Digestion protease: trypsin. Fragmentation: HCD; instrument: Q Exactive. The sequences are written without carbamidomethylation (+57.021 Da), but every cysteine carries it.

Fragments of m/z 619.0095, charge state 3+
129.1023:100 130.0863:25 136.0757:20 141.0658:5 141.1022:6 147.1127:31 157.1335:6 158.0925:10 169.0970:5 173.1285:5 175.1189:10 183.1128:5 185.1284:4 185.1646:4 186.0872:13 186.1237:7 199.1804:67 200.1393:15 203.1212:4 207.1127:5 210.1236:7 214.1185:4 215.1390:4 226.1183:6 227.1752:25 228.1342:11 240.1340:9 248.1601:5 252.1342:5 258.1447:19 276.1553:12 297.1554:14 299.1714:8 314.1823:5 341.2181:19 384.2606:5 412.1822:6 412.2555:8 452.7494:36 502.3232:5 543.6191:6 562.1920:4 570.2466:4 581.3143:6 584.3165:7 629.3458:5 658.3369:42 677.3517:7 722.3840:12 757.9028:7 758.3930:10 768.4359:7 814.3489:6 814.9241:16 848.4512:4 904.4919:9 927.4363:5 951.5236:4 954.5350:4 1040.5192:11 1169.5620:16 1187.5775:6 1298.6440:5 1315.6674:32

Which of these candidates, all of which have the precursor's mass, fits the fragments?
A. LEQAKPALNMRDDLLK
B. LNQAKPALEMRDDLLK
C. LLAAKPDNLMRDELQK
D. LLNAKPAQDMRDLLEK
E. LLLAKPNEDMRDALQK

Selected: D, LLNAKPAQDMRDLLEK. Matched b and y ions per candidate: 1 for A, 2 for B, 3 for C, 15 for D and 4 for E.

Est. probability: 99%
Identified fragments:
- y1, 147.1127
- y2, 276.1553
- y4, 502.3232
- y7, 904.4919
- y7++, 452.7494
- y11, 1315.6674
- y11++, 658.3369
- y12++, 722.3840
- y13++, 757.9028
- y14++, 814.9241
- y14+++, 543.6191
- y15+++, 581.3143
- b2, 227.1752
- b3, 341.2181
- b4, 412.2555
- b9, 951.5236
- b12++, 677.3517
- y1-H2O, 129.1023
- y1-NH3, 130.0863
- y2-H2O, 258.1447
- y11-NH3, 1298.6440
- a2, 199.1804
- a4, 384.2606
- PA-CO internal, 141.1022
- PA internal, 169.0970
- AK internal, 200.1393
- LN internal, 228.1342
- PAQ internal, 297.1554
- LNA internal, 299.1714
- NAK internal, 314.1823
- PAQD internal, 412.1822
Probable co-eluting peptide: ANDNM[+15.9949]VANVNSIQESVALSHNVK (4+), giving b2 186.0872, b5 562.1920, y5 584.3165, y7 768.4359, y9 954.5350